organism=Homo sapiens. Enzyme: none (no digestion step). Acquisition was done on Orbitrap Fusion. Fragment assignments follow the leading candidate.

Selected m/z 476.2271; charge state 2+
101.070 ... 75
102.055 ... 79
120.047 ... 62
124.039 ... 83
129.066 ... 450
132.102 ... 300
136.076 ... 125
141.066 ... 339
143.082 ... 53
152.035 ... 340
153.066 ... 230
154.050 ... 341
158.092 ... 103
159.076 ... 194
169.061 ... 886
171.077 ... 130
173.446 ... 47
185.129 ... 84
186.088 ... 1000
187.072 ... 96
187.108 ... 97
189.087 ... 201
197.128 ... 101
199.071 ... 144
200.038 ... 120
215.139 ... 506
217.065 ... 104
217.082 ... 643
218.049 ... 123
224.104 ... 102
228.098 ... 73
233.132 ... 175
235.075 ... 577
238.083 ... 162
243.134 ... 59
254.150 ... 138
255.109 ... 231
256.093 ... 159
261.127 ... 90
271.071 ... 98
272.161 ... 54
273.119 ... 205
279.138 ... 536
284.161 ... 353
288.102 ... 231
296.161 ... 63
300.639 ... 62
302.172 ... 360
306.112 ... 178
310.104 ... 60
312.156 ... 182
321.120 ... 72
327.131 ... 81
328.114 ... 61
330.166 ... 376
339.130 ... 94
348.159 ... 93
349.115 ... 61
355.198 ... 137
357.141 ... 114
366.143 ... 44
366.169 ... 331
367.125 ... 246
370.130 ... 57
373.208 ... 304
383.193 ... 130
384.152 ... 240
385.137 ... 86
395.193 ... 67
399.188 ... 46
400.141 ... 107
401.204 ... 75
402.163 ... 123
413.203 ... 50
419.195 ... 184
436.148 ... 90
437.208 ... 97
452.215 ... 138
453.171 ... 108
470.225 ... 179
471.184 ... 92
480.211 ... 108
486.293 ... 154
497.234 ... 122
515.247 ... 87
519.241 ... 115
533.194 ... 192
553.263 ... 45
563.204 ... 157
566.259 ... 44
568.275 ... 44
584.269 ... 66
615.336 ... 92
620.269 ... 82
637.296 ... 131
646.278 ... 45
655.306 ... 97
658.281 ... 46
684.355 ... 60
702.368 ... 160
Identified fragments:
mz,ion
132.102,y1 +L
279.138,y2 +M(ox)
366.169,y3 +S
437.208,y4 +A
186.088,b2 +GQ
273.119,b3 +S
402.163,b4 +E
515.247,b5 +I
215.139,y2-64
261.127,y2-18
302.172,y3-64
348.159,y3-18
373.208,y4-64
419.195,y4-18
486.293,y5-64
615.336,y6-64
702.368,y7-64
169.061,b2-17
255.109,b3-18
256.093,b3-17
384.152,b4-18
385.137,b4-17
497.234,b5-18
568.275,b6-18
655.306,b7-18
158.092,a2
254.150,internal-IAS-18
272.161,internal-IAS
288.102,internal-ASM(ox)-18
306.112,internal-ASM(ox)
312.156,internal-SEI-18
330.166,internal-SEI
401.204,internal-SEIA
101.070,imm(Q)
102.055,imm(E)
ID: GQSEIASM(ox)L, probability 99%
Precursor error: +1.8 ppm
Matched intensity: 47%
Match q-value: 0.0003
Protein: KN motif and ankyrin repeat domain-containing protein 2 (KANK2, Q63ZY3)
Location: 817-825
Protein's organism: Homo sapiens
Measured neutral mass: 950.440 Da
Order not fixed by the main ion series: G1-Q2